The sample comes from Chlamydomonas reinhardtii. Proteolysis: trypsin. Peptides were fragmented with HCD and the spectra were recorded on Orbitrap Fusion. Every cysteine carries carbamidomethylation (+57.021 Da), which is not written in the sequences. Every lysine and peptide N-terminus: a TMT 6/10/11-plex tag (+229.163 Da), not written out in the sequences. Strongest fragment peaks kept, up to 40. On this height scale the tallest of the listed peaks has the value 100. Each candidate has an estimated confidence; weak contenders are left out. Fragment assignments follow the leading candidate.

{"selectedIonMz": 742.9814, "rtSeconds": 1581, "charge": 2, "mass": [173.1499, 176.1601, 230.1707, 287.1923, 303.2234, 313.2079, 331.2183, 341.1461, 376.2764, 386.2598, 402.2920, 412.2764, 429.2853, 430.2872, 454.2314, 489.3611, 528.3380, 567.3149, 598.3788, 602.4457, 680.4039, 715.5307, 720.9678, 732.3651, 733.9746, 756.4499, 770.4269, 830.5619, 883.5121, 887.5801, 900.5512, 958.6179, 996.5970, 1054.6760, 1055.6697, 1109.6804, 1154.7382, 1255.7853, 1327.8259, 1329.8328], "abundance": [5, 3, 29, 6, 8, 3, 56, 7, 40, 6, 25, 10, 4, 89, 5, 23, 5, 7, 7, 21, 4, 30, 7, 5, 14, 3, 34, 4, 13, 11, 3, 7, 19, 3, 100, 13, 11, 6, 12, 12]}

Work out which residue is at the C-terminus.
Lysine, i.e. K.

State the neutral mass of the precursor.
The expression (m/z − 1.00728) × 2 evaluates to 1483.948 Da.

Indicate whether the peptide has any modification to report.
None.

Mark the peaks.
230.1707 intact tag; 303.2234 a1; 331.2183 b1; 341.1461 PAGD internal; 376.2764 y1; 402.2920 a2; 412.2764 b2-H2O; 430.2872 b2; 454.2314 PAGDI internal; 489.3611 y2; 528.3380 y8++; 567.3149 PAGDIL internal; 598.3788 b4; 602.4457 y3; 715.5307 y4; 733.9746 prec-H2O++; 770.4269 b6; 830.5619 y5; 883.5121 b7; 887.5801 y6; 958.6179 y7; 996.5970 b8; 1055.6697 y8; 1109.6804 b9; 1154.7382 y9

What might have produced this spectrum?
  TVPAGDILIK 0.90

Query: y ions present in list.
y1, y2, y3, y4, y5, y6, y7, y8 and y9.

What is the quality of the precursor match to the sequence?
That is an error of +6.9 ppm, since the calculated m/z is 742.9763.

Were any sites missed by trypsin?
Missed sites: 0.

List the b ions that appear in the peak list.
b1, b2, b4, b6, b7, b8 and b9.